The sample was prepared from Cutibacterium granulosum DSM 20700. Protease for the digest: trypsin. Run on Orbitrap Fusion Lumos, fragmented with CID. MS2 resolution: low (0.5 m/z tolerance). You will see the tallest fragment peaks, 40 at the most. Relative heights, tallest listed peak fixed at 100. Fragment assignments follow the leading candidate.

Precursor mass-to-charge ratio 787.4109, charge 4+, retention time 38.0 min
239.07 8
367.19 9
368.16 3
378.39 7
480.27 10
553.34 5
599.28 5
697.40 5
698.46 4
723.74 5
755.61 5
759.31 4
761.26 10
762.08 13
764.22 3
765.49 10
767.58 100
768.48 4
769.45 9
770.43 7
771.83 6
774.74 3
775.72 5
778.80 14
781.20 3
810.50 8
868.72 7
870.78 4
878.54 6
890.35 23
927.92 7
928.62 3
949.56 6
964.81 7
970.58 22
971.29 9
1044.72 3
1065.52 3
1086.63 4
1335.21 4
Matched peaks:
mz,ion
239.07,b2
367.19,b3
480.27,b4
599.28,y5
949.56,y9-H2O
970.58,y18^2
Best hit: THQLPDALAIM(ox)AEHRPPSTPVAVVSHAER
Confidence: probable, 90%
Could also be: -
Mods: oxidation on M11
Calculated monoisotopic mass: 3145.6091 Da
Explained intensity: 16%
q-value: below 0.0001